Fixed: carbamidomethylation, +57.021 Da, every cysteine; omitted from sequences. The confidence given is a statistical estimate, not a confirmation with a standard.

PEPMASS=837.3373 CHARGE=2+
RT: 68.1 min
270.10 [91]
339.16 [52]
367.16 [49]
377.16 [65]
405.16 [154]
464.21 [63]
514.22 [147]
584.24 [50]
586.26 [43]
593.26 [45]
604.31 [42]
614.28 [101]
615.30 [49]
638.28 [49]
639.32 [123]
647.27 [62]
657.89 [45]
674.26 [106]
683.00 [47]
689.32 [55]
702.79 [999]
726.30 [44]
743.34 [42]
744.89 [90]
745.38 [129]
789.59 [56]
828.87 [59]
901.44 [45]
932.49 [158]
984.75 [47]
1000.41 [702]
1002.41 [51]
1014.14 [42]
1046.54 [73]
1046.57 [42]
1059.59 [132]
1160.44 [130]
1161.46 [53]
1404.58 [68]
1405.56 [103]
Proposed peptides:
  [Delta:H(2)C(2)]-DGAPFCPECYFER (doubtful)
Fragment annotation:
y4	614.28
y7	1000.41
y8	1160.44
y10	1404.58
y10^2	702.79
b3	270.10
b4	367.16
b5	514.22
b6	674.26
a4	339.16
int PFC	405.16

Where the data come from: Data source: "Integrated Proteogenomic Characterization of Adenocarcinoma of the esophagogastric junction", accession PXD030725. Origin (species): Homo sapiens. The protease used was trypsin. Analysis was carried out on autoflex.